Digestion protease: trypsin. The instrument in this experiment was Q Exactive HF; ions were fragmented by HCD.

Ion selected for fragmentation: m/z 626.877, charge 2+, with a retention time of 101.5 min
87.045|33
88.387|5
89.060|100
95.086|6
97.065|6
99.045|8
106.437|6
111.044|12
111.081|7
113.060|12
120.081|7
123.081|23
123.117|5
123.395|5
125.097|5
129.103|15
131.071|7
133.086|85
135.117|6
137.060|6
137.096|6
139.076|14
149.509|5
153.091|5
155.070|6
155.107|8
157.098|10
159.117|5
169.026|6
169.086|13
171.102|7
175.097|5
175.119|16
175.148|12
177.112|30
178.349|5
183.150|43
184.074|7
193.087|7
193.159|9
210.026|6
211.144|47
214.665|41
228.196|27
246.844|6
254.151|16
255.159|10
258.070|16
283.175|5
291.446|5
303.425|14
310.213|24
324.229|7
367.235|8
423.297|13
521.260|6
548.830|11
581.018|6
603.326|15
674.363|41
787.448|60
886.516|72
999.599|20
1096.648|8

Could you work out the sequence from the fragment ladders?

In neutral form, the 2+ precursor at m/z 626.877 has a mass of 1251.739 Da.

y series (read from the C-terminus; start 19.018, water plus a proton):
y1 175.119: +156.101 = R
y 603.326: +428.207 = a stretch of undetermined residues
y 674.363: +71.037 = A
y 787.448: +113.085 = L/I
y 886.516: +99.068 = V
y 999.599: +113.083 = L/I
y 1096.648: +97.049 = P
Subtract the last y ion from the whole peptide (MH+): 156.10 = possibly R, or G + V (order not shown)

b series (read from the N-terminus; start 1.007, a proton):
b 157.098: +156.091 = possibly R, or G + V (order not shown)
b 254.151: +97.053 = P
b 367.235: +113.084 = L/I

Sequence with mass gaps: [gap 156.091]PLVLA[gap 428.207]R. Mass does not tell L from I, so L stands for either.

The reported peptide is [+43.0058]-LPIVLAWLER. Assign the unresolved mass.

- [+43.0058]-L: calculated 156.090, observed 156.091
- WLE: calculated 428.206, observed 428.207
The whole peptide comes to 1251.734 Da, against 1251.739 measured.

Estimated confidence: probable, 85%
Peak annotations:
- 129.103: a1
- 157.098: b1
- 175.119: y1
- 254.151: b2
- 310.213: internal PIV
- 367.235: b3
- 423.297: internal PIVL
- 548.830: y9 2+
- 603.326: y4
- 674.363: y5
- 787.448: y6
- 886.516: y7
- 999.599: y8
- 1096.648: y9